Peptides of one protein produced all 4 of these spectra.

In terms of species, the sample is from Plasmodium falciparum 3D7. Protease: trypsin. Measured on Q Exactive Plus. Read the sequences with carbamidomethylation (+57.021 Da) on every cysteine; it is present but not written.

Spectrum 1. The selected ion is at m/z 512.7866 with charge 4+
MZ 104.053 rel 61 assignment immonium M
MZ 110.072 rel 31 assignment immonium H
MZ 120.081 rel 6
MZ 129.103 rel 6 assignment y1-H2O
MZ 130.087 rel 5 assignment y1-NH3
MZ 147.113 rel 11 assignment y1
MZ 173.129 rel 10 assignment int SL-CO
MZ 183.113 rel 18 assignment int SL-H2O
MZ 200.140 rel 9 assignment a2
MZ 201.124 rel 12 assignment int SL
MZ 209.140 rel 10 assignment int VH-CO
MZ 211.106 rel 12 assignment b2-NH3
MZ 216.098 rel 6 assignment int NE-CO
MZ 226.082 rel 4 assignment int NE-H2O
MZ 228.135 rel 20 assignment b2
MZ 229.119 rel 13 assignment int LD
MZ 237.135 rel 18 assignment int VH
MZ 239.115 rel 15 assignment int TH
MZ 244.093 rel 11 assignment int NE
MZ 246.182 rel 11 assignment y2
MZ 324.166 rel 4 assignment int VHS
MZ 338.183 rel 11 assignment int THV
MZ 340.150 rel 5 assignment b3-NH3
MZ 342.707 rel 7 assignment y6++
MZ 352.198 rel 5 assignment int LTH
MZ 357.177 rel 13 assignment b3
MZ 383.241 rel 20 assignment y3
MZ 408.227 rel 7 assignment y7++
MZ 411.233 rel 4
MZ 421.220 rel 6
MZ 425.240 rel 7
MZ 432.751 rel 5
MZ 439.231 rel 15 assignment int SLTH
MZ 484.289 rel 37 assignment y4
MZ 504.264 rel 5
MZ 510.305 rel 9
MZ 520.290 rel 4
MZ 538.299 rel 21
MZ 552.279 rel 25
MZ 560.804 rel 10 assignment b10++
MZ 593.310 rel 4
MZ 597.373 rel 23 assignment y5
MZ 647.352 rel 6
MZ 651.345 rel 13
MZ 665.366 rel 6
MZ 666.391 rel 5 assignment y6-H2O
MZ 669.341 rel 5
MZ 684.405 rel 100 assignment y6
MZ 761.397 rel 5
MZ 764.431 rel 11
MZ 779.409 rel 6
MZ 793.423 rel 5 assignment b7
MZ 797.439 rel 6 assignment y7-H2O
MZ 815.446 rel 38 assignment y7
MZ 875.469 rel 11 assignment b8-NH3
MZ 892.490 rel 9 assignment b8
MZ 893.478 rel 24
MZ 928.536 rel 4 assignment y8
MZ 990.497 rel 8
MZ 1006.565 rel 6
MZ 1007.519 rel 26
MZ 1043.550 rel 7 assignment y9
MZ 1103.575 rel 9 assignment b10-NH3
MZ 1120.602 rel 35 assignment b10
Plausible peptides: {"LNELVHSVLDIMSLTHVK": "high, 99%"}

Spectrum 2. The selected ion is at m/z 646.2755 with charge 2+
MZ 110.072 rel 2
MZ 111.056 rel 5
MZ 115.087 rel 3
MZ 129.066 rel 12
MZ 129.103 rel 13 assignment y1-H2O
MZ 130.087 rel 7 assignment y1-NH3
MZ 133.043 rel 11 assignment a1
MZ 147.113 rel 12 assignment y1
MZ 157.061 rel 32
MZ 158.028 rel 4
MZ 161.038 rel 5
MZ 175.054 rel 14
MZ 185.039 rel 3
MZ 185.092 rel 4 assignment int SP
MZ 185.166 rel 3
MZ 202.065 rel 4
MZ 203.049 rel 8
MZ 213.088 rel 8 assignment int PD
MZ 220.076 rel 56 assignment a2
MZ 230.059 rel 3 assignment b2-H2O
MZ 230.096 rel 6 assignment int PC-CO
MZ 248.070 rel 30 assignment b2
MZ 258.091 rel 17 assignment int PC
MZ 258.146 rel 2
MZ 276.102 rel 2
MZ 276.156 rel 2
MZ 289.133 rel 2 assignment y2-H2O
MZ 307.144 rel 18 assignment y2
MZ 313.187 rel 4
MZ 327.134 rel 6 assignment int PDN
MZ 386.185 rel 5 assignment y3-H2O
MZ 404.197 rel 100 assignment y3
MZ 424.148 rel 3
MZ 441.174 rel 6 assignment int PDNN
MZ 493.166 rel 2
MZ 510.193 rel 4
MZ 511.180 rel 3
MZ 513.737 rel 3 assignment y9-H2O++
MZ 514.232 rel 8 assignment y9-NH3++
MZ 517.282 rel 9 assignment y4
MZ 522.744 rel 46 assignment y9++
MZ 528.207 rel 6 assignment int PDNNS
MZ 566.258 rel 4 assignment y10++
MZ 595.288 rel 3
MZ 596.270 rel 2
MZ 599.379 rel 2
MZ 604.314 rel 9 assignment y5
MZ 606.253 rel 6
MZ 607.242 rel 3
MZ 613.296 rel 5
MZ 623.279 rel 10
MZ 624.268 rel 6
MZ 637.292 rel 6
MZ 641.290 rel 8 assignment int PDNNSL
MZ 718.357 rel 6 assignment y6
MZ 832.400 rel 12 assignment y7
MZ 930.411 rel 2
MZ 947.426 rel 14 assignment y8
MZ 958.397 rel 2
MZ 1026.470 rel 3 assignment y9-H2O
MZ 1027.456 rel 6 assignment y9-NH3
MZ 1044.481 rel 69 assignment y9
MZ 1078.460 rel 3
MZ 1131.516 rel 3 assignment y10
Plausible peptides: {"CSPDNNSLPCK": "high, 99%"}

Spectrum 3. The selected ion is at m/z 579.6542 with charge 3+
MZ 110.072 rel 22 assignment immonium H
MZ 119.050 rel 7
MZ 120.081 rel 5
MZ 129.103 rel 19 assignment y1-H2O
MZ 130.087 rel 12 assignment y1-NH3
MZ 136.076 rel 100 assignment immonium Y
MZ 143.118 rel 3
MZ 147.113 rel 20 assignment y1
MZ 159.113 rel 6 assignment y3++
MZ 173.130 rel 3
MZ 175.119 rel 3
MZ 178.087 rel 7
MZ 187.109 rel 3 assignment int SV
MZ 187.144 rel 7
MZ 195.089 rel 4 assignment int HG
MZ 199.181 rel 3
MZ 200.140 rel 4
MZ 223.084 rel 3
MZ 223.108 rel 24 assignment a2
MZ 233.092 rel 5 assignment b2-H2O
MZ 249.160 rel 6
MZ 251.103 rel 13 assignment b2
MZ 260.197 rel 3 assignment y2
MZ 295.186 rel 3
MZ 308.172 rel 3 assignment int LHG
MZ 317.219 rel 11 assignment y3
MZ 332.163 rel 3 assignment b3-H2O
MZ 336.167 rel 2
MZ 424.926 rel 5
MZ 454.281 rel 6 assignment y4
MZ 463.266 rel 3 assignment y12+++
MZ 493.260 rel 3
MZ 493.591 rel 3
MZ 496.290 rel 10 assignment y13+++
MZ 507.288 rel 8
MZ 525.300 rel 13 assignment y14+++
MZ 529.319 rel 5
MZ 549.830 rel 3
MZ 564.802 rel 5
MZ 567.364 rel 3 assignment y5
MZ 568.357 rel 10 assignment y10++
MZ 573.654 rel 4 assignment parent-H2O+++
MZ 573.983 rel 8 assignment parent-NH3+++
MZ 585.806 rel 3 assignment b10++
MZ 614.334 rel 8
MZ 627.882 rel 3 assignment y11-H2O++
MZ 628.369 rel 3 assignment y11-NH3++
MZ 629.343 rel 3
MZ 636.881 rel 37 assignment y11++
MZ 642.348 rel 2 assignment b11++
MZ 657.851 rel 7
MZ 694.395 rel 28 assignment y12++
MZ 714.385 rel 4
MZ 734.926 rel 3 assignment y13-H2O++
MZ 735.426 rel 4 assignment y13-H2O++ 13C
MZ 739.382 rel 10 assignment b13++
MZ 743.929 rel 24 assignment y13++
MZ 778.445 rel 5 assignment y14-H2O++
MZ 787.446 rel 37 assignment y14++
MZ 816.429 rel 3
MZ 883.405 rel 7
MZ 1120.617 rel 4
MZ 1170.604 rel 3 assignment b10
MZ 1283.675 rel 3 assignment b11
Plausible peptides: {"YSVDHGRLEILHGIK": "high, 99%"}

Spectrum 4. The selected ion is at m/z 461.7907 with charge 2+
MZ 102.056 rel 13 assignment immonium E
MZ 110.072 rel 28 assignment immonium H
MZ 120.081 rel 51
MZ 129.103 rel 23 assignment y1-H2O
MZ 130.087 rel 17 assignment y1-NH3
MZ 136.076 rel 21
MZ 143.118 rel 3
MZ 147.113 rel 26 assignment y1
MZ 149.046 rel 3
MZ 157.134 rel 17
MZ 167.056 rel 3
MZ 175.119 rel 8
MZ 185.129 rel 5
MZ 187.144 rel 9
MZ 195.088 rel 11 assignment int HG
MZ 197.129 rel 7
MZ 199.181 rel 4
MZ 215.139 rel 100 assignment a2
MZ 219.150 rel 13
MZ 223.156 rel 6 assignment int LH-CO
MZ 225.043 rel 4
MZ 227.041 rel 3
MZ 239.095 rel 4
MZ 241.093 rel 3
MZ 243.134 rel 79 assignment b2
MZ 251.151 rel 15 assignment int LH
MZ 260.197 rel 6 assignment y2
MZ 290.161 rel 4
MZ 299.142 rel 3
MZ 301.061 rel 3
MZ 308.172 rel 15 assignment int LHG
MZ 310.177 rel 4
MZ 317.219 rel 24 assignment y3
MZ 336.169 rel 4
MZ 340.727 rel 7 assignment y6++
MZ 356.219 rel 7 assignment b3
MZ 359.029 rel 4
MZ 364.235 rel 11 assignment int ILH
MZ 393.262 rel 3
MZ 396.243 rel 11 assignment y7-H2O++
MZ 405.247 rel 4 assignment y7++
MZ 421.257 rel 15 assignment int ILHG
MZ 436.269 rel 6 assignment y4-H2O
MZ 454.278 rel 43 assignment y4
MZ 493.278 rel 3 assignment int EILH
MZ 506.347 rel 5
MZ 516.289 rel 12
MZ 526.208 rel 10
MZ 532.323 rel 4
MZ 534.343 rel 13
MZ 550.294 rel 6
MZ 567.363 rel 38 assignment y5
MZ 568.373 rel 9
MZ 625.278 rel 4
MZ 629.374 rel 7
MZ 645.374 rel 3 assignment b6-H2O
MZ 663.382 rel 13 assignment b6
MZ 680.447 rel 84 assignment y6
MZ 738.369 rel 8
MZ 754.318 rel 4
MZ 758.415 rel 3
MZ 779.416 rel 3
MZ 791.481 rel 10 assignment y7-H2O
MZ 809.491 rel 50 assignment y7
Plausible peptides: {"LEILHGIK": "high, 99%"}

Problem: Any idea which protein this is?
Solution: ABC transporter G family member 2 (PF3D7_1426500, Q8ILJ9).

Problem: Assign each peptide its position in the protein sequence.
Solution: YSVDHGRLEILHGIK (28-42), LEILHGIK (35-42), LNELVHSVLDIMSLTHVK (130-147), CSPDNNSLPCK (599-609).

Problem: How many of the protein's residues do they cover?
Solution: Out of 660 residues, 44; that is 7%.